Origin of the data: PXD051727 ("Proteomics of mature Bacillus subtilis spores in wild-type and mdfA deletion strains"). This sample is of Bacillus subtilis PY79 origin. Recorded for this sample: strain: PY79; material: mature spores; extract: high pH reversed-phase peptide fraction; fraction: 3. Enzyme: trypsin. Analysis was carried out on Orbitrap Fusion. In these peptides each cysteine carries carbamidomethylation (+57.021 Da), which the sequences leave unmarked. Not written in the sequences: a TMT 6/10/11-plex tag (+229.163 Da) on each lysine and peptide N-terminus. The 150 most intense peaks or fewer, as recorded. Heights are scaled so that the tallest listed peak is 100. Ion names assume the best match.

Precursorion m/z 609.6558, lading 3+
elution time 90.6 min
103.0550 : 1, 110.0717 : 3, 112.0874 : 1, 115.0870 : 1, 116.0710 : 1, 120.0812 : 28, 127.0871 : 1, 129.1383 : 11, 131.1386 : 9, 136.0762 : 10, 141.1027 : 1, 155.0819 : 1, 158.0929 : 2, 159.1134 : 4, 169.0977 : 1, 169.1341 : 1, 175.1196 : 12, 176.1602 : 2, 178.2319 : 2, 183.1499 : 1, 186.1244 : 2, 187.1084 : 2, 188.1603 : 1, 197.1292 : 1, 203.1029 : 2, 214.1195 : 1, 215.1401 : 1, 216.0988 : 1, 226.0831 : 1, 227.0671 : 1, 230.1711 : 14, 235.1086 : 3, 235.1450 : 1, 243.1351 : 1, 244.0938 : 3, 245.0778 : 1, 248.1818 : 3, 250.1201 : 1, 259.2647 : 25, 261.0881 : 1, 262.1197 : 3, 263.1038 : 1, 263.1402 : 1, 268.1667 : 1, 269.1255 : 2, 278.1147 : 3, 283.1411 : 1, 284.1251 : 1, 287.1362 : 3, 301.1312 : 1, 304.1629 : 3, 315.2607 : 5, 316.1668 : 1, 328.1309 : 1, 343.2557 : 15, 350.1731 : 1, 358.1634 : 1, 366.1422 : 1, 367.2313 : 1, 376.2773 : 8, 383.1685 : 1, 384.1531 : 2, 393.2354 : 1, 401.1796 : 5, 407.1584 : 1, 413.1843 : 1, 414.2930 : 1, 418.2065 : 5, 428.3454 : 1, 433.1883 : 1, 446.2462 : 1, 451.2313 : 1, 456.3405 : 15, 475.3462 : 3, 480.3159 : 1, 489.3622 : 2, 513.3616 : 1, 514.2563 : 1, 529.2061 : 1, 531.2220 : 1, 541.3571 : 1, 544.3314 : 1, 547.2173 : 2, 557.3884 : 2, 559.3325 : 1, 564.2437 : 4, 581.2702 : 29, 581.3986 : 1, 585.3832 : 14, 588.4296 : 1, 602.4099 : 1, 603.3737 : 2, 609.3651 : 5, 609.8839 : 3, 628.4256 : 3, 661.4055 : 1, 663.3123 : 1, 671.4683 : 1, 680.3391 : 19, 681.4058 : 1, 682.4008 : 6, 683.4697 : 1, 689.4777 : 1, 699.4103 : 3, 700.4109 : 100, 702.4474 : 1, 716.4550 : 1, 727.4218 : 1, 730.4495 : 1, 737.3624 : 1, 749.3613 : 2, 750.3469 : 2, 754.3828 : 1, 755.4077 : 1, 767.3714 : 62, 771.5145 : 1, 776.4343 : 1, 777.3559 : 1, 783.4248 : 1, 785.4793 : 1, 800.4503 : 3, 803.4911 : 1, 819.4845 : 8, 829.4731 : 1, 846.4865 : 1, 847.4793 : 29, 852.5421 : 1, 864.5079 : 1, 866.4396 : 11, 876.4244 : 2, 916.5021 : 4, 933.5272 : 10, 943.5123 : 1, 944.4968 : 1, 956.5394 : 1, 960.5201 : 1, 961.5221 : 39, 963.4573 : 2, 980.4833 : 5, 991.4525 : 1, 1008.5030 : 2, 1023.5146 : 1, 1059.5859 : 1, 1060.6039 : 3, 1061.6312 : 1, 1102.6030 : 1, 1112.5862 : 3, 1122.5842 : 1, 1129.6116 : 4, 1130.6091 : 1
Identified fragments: imm. R-17 112.0874; imm. F 120.0812; reporter 129.1383; reporter 131.1386; imm. Y 136.0762; y1-17 158.0929; int VS-28 159.1134; int VS-18 169.0977; y1 175.1196; int NV-28 186.1244; int VS 187.1084; int NV 214.1195; int LE-28 215.1401; int NE-28 216.0988; int NE-18 226.0831; int ED-18 227.0671; tag ion 230.1711; int DF-28 235.1086; int VY-28 235.1450; int LE 243.1351; int NE 244.0938; int ED 245.0778; int YN-28 250.1201; int FN 262.1197; int DF 263.1038; int VY 263.1402; int YN 278.1147; y2-17 287.1362; y2 304.1629; a1 315.2607; b1 343.2557; int SVY 350.1731; int LED 358.1634; y3-17 401.1796; int YNE 407.1584; y3 418.2065; a2 428.3454; b2 456.3405; a3 557.3884; y4-17 564.2437; y4 581.2702; b3 585.3832; y5-17 663.3123; y5 680.3391; b4-18 682.4008; b4 700.4109; y6-18 749.3613; y6-17 750.3469; y6 767.3714; a5 819.4845; b5-18 829.4731; b5 847.4793; y7 866.4396; a6 933.5272; b6-18 943.5123; b6-17 944.4968; b6 961.5221; y8-17 963.4573; y8 980.4833; b8-18 1129.6116; b8-18+i 1130.6091
Proposed peptide: ILEDFNVSVYNER
ID confidence: confident, 99%
Mass error: +2.3 ppm | Protein: Uncharacterized RNA methyltransferase YfjO (yfjO, O31545) | Protein positions: 189-201 | Protein's organism: Bacillus subtilis | Residues whose order the peaks leave open: none